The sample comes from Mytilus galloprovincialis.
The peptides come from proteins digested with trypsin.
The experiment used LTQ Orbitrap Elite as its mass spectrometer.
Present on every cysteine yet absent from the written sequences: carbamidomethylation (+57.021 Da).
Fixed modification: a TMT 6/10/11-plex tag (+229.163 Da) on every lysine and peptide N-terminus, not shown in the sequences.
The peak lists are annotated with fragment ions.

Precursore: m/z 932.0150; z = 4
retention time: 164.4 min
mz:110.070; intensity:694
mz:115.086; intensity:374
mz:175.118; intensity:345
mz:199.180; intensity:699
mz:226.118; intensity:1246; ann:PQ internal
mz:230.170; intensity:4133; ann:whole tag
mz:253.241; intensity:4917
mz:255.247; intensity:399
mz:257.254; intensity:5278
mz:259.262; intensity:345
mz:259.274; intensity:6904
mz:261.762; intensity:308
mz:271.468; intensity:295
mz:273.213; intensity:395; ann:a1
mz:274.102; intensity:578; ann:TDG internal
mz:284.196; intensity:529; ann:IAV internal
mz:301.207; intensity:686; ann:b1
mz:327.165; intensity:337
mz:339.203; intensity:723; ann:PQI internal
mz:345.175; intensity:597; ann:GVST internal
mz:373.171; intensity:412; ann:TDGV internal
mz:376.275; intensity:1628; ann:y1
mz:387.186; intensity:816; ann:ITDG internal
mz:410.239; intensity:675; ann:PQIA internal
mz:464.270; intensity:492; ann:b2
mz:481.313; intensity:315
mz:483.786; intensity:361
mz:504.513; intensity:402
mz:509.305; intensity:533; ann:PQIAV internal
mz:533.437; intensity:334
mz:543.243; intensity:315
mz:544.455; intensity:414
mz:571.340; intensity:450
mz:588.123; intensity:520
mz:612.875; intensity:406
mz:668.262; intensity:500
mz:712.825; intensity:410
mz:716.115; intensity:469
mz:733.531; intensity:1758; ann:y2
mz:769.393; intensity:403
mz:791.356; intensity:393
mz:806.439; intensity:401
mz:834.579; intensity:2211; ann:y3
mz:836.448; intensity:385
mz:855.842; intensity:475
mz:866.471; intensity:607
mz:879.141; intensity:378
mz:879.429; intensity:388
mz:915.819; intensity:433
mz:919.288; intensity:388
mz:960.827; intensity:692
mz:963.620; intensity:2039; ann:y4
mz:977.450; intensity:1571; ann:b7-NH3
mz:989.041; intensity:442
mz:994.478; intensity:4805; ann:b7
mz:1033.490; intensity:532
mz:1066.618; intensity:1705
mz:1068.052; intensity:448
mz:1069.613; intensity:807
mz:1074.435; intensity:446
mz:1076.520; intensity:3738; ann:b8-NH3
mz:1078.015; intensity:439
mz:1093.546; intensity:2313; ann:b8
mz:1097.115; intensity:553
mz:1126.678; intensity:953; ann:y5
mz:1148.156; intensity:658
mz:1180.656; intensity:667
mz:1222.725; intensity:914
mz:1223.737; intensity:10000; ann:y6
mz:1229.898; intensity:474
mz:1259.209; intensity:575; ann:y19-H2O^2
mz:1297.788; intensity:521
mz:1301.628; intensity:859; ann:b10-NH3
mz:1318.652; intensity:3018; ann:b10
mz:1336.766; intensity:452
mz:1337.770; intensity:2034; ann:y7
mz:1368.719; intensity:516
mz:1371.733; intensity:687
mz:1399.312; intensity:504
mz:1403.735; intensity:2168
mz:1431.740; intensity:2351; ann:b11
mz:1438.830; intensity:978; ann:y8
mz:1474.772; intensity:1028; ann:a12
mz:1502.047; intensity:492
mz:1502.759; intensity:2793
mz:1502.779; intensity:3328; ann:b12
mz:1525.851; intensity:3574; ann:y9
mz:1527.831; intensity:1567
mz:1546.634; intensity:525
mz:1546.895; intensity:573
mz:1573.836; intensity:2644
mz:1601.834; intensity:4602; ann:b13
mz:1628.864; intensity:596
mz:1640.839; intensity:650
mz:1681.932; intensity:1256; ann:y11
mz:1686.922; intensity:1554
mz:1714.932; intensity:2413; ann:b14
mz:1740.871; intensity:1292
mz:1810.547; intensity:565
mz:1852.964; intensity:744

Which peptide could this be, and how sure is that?
AYGSRDDVPQIAVIITDGVSTNPYETKK
Match confidence: high
Other contenders: none in contention

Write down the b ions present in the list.
b1, b2, b7, b8, b10, b11, b12, b13 and b14.

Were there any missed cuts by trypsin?
Number missed: 2, directly after R5 and K27.

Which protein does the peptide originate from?
VWFA domain-containing protein (MGAL_10B052808, A0A8B6CB10), residues 356 to 383.

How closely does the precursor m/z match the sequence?
The m/z calculates to 932.0146, so the error is +0.5 ppm.